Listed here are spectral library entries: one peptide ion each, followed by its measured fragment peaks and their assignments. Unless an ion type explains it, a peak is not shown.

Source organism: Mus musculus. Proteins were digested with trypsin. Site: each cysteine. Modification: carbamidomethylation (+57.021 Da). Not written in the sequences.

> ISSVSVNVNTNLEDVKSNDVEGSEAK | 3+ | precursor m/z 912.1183
129.1023 33 y1-H2O
147.1120 17 y1
159.1125 45 int SV-CO
173.1286 35 a2
183.1121 21 b2-H2O
187.1079 29 int SV
201.1231 45 b2
214.1180 22 int VN
216.0973 20 int NT
218.1502 33 y2
256.1283 36 int SSV-H2O
270.1444 100 b3-H2O
274.1384 20 int SSV
283.1401 15 int SVN-H2O
288.1542 20 b3
301.1510 32 int SVN
369.2126 33 b4-H2O
400.2179 16 int VSVN
491.2470 42 y5
620.2898 21 y6
719.3566 28 y7
917.9419 25 y17++
948.4213 13 y9
966.4408 19 y18-NH3++
974.9543 70 y18++
1024.4875 48 y19++
1035.4550 59 y10
1073.0013 22 y20-NH3++
1081.5150 98 y20++
1131.0507 39 y21++
1163.5551 41 y11
1166.0581 27 y22-NH3++
1174.5677 75 y22++
1262.6093 26 y12
1267.6134 16 y24++
1311.1244 13 y25++
1377.6592 28 y13
1506.6752 24 y14
Reliability: very high, 99%

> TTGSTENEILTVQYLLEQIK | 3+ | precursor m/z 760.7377
101.0714 30 immonium Q
102.0554 21 immonium E
129.1025 35 y1-H2O
130.0863 60 y1-NH3
136.0757 78 immonium Y
147.1129 44 y1
173.1285 33 int TV-CO
175.1059 37 a2
197.1285 31 int LT-H2O
199.1793 17 int IL-CO
201.1232 27 int TV
203.1025 41 b2
215.1400 18 int LT
227.1751 15 int IL
228.1340 39 int VQ
243.1343 19 int EI
249.1593 13 int YL-CO
258.1090 15 int EQ
260.1968 26 y2
277.1539 16 int YL
329.1818 20 int TVQ
370.2472 19 y3-H2O
388.2555 41 y3
484.2773 15 int LLEQ
499.2885 21 y4-H2O
508.7906 21 y8-H2O++
517.2992 70 y4
630.3849 84 y5
743.4671 69 y6
802.3224 22 b8-H2O
803.3074 16 b8-NH3
820.3316 59 b8
906.5284 100 y7
915.4012 24 b9-H2O
933.4163 51 b9
1017.5649 41 y8-NH3
1034.5894 69 y8
1046.4971 16 b10
1129.5399 30 b11-H2O
1234.7052 29 y10
1347.7893 19 y11
Reliability: very high, 99%

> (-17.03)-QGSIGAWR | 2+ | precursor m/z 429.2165
101.0713 5 immonium Q
158.0921 6 y1-NH3
159.0914 8 immonium W
169.0603 4 b2
175.1188 43 y1
258.1449 4 int GSI
341.1815 15 a4
344.1687 5 y2-NH3
361.1976 21 y2
369.1767 5 b4
426.1977 7 b5
432.2341 11 y3
489.2561 100 y4
602.3393 4 y5
Reliability: very high, 99%

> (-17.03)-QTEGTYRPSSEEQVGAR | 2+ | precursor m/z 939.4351
101.0715 9 immonium Q
102.0552 14 immonium E
112.0871 7 immonium R-NH3
136.0755 15 immonium Y
158.0918 21 y1-NH3
175.1193 60 y1
286.1495 26 y3-NH3
385.2166 9 y4-NH3
402.2404 9 y4
482.1868 23 b5-H2O
500.1971 18 b5
530.3035 31 y5
645.2563 12 b6-H2O
659.3485 16 y6
768.8644 44 y14++
819.3642 29 b7
875.4260 13 y8
930.4271 34 prec-H2O++
930.9281 73 prec-NH3++
1059.5099 100 y10
1219.5195 16 b11
1348.5531 19 b12
1476.6356 16 b13
1477.6417 16 b13 iso1
Reliability: very high, 99%

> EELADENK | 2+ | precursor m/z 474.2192
102.0547 10 a1
129.1022 100 y1-H2O
130.0863 32 y1-NH3
147.1129 39 y1
231.0962 15 a2
241.0798 15 b2-H2O
244.1285 9 y2-NH3
259.0905 11 b2
261.1557 38 y2
354.1635 13 b3-H2O
373.1701 8 y3-NH3
505.2256 31 y4
576.2617 49 y5
689.3466 24 y6
800.3777 8 y7-H2O
Reliability: very high, 99%